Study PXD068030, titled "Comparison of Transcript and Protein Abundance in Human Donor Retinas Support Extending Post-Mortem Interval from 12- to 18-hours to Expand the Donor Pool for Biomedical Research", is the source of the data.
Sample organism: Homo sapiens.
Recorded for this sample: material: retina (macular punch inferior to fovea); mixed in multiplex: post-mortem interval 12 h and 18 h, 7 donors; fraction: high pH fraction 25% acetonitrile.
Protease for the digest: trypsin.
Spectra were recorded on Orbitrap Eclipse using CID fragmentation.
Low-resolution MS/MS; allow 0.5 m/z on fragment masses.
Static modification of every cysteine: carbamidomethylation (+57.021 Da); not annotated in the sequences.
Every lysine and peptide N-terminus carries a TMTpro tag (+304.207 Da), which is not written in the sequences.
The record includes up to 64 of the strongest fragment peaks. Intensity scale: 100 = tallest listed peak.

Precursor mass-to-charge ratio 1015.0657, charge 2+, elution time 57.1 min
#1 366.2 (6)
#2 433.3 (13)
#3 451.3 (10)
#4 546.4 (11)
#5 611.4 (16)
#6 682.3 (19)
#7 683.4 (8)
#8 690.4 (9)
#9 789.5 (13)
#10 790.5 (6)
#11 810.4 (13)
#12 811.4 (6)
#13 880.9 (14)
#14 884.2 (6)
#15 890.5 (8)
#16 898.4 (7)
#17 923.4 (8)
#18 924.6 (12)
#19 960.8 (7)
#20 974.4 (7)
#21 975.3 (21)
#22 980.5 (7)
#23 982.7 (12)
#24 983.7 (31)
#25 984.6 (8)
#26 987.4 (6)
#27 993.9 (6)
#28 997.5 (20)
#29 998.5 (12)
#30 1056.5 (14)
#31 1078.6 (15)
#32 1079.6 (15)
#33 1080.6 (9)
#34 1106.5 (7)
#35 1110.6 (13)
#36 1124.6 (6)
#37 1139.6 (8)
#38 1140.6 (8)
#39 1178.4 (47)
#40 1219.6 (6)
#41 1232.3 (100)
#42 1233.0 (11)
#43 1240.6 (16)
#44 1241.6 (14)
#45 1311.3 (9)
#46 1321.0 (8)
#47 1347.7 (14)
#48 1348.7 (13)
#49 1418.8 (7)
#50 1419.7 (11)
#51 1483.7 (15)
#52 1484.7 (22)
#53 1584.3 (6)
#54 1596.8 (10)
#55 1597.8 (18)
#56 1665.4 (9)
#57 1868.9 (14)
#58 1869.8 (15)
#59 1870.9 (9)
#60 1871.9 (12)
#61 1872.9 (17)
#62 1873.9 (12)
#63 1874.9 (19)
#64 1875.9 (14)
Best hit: QIGSVTESIQACK
Probability correct: 0.50
Competing matches: QIGSVTESLQACK (0.50)
I/L variants: identical fragment masses.
Annotated peaks, taking the likeliest candidate:
  433.3 b1
  451.3 y1
  546.4 b2
  611.4 y2
  682.3 y3
  683.4 y3 isotope
  690.4 b4
  789.5 b5
  790.5 b5 isotope
  810.4 y4
  811.4 y4 isotope
  890.5 b6
  923.4 y5
  1078.6 a8
  1106.5 b8
  1139.6 y7
  1219.6 b9
  1240.6 y8
  1241.6 y8 isotope
  1347.7 b10
  1348.7 b10 isotope
  1418.8 b11
  1483.7 y11
  1596.8 y12